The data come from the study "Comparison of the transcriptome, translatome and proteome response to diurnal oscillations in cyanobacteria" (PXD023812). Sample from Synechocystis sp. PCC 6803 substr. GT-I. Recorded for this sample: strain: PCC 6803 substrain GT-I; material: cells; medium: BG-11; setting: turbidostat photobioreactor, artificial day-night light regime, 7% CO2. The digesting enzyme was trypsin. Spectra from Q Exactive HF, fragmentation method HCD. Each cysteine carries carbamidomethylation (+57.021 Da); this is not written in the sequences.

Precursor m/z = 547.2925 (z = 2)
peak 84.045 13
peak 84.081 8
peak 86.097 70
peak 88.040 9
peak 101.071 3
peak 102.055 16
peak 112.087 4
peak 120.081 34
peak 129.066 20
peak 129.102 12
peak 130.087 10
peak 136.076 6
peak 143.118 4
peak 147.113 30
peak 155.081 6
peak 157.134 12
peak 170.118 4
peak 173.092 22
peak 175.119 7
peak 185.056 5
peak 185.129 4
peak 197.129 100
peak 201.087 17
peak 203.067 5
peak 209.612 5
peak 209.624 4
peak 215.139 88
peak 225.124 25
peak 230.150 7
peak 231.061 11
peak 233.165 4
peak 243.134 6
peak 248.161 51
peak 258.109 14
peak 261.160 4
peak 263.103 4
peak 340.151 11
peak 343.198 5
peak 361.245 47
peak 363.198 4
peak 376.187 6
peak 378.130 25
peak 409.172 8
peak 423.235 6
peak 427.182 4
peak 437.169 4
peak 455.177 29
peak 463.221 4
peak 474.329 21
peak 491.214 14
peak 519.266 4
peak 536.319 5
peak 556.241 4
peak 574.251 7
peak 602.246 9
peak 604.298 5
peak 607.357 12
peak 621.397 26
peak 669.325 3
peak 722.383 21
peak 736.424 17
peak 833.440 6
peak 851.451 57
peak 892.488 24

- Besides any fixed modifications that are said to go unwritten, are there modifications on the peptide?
  Modifications to report: none.

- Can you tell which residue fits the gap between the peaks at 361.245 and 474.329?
  The spacing of 113.084 matches leucine or isoleucine (L/I), whose residue mass is 113.084.

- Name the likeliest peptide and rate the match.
  EIDDFILTK
Confidence in the match: very high

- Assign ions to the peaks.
  147.113 y1 | 248.161 y2 | 361.245 y3 | 474.329 y4 | 621.397 y5 | 736.424 y6 | 851.451 y7 | 243.134 b2 | 129.102 y1-H2O | 130.087 y1-NH3 | 230.150 y2-H2O | 833.440 y7-H2O | 225.124 b2-H2O | 340.151 b3-H2O | 455.177 b4-H2O | 602.246 b5-H2O | 102.055 a1 | 215.139 a2 | 203.067 int(DD-CO) | 231.061 int(DD) | 233.165 int(FI-CO) | 261.160 int(FI) | 263.103 int(DF) | 376.187 int(DFI) | 378.130 int(DDF) | 491.214 int(IDDF) | 84.045 immonium E-H2O | 84.081 immonium K-NH3 | 86.097 immonium L/I | 88.040 immonium D | 120.081 immonium F
Looks chimeric with: AEGLDAIFTR (2+, m/z 546.79): 175.119 y1 | 201.087 b2 | 258.109 b3 | 423.235 y3 | 536.319 y4 | 607.357 y5 | 722.383 y6 | 892.488 y8